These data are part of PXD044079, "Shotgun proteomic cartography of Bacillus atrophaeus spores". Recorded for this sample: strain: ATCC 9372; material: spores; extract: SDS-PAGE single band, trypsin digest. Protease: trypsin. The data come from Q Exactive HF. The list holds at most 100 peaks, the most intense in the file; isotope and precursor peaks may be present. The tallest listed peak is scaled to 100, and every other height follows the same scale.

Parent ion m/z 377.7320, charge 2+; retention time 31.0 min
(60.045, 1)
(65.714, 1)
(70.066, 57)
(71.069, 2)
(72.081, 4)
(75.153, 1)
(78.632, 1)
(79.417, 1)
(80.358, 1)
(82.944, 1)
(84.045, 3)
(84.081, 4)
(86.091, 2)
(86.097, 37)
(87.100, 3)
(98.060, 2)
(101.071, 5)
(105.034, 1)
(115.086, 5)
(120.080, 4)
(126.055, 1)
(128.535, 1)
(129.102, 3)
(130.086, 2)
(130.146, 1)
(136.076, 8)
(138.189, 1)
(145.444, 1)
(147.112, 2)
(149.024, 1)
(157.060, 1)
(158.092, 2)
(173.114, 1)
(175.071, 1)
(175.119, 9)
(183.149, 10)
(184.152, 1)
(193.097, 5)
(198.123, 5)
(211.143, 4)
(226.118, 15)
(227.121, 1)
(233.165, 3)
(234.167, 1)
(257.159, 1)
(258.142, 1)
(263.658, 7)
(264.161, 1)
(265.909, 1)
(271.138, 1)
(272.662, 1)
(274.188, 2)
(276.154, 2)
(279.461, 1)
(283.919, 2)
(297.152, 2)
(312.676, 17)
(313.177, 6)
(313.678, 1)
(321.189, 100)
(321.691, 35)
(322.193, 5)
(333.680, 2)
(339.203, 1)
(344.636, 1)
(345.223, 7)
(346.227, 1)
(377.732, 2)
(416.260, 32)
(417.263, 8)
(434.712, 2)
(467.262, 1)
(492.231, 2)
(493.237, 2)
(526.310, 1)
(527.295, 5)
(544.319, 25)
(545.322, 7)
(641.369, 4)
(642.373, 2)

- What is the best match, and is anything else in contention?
  LPQAAVR (99%)

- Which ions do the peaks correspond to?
  321.189 y6(2+), 70.066 imm P, 86.097 imm L/I, 321.691 y6(2+) M+1, 416.260 y4, 544.319 y5, 312.676 y6-17(2+), 226.118 int PQ, 183.149 a2, 175.119 y1, 417.263 y4 M+1, 345.223 y3, 545.322 y5 M+1, 313.177 y6-17(2+) M+1, 198.123 int PQ-28, 527.295 y5-17, 322.193 y6(2+) M+2, 101.071 imm Q, 211.143 b2, 641.369 y6, 72.081 imm V, 87.100 imm L/I M+1, 84.045 imm Q-17, 71.069 imm P M+1, 377.732 parent(2+), 274.188 y2, 297.152 int PQA, 158.092 y1-17, 642.373 y6 M+1, 227.121 int PQ M+1, 272.662 y5(2+), 257.159 y2-17, 313.678 y6-17(2+) M+2, 184.152 a2 M+1, 346.227 y3 M+1, 467.262 int PQAAV, 339.203 b3, 271.138 int QAA

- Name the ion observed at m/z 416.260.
  Peak at m/z 416.260, assigned y4: the last 4 residues (AAVR), charge 1+.

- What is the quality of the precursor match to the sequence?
  From the calculated m/z, 377.7321, an error of -0.4 ppm follows.